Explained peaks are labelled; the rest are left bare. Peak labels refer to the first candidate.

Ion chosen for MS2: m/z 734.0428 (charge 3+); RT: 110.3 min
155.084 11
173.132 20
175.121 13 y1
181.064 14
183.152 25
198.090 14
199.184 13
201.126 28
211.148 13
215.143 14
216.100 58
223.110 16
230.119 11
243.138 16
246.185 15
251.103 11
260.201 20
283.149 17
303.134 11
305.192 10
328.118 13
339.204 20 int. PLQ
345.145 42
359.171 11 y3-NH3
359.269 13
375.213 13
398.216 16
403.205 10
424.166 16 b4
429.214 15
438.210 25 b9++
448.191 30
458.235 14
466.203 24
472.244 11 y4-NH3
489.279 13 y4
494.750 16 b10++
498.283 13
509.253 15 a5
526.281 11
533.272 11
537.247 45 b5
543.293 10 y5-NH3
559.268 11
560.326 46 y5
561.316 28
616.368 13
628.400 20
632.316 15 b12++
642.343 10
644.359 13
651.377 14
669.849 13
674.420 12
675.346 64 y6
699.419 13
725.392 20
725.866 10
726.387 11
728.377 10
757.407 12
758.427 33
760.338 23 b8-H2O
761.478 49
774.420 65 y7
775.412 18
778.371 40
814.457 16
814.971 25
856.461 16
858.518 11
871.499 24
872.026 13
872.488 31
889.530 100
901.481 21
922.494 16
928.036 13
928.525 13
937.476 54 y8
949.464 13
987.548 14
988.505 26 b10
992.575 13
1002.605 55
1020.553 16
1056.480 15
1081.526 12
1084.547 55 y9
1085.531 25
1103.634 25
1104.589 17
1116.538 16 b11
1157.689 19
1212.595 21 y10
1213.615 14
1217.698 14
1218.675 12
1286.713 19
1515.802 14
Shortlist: {"DGNHIPGSPLQFYVDAINSR": "confident"}
PTMs: none; Formula: C97H146N28O31; Precursor mass error: +16.2 ppm; Backbone bonds with an ion: 11 of 19; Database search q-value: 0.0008; Source protein: Filamin-C (FLNC, Q14315); Observed mass: 2199.107 Da; Termini: one end was not made by the enzyme; Residues whose order the peaks leave open: D1-H4, P6-P9, I17-S19

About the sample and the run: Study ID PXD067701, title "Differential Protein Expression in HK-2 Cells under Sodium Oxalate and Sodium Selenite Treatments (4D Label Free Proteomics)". Sample source (organism): Homo sapiens. Sample conditions: strain: HK-2; material: cells; treatment: sodium oxalate. The enzyme used for digestion was trypsin. How were the spectra acquired? On Q Exactive, using HCD.